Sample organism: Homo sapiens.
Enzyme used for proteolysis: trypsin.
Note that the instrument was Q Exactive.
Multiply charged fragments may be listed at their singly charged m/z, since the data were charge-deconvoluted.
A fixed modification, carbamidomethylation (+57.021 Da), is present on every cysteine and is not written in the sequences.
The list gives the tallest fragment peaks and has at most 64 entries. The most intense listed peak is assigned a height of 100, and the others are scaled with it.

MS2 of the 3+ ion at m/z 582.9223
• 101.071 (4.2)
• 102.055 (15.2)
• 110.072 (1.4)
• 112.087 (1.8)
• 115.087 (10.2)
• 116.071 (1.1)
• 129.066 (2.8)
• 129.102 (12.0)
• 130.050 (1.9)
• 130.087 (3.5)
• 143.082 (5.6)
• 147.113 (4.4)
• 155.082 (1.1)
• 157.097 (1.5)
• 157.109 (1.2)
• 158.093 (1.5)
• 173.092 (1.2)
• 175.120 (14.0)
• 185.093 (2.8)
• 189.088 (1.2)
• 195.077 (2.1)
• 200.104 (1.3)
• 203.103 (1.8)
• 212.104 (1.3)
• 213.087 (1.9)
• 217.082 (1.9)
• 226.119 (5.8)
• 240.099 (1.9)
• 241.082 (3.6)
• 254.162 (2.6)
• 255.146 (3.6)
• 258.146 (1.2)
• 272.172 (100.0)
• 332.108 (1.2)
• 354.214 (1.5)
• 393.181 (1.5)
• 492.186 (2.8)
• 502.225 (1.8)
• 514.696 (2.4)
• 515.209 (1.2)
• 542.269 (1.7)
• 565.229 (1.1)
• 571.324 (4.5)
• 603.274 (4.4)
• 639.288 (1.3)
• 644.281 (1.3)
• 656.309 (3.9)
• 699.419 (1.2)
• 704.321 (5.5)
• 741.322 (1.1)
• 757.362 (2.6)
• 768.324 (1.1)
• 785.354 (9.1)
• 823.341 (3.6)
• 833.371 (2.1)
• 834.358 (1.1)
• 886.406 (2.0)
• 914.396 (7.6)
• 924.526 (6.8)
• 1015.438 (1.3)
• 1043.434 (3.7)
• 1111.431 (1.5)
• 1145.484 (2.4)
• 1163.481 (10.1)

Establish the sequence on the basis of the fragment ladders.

The precursor is at m/z 582.9223, its charge is 3+, and its neutral mass is 1745.745 Da.

y ions: C-terminus first, starting mass water plus a proton (19.018):
y1 175.120: +156.102 = R
y2 272.172: +97.052 = P
y4 502.225: +230.053 = a mass that would fit D + D
y5 603.274: +101.049 = T
y6 704.321: +101.047 = T
y7 833.371: +129.050 = E
Interval from the last y ion to the full peptide (MH+): 913.38 = residues left unassigned

Start at 1.007 (a proton) and follow the b series from the N-terminus:
b2 143.082: +142.075 = a mass that would fit A + A
b ion 542.269: +399.187 = residues left unassigned
b ion 656.309: +114.040 = N
b ion 785.354: +129.045 = E
b ion 914.396: +129.042 = E
b ion 1043.434: +129.038 = E

Sequence with mass gaps: [142.075 Da][399.187 Da]NEEETT[230.053 Da]PR.

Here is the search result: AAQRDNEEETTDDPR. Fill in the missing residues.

AA weighs 142.074, for the gap of 142.075.
QRD weighs 399.187, for the gap of 399.187.
DD weighs 230.054, for the gap of 230.053.
The peptide's calculated mass is 1745.745 Da.

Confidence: confident
Ion assignments: Imm-Q 101.071, Imm-E 102.055, Imm-R-NH3 112.087, a(2) 115.087, b(2) 143.082, y(1)-H2O 157.109, y(1)-NH3 158.093, y(1) 175.120, internal DP-CO 185.093, internal TD-CO 189.088, internal AQ 200.104, internal TT 203.103, internal DP 213.087, internal TD 217.082, y(2)-H2O 254.162, y(2)-NH3 255.146, y(2) 272.172, internal TDD 332.108, b(7) 2+ 393.181, y(4) 502.225, b(5) 542.269, y(5) 603.274, b(6)-NH3 639.288, b(6) 656.309, y(6) 704.321, a(7) 757.362, b(7)-NH3 768.324, b(7) 785.354, y(7) 833.371, a(8) 886.406, b(8) 914.396, a(9) 1015.438, b(9) 1043.434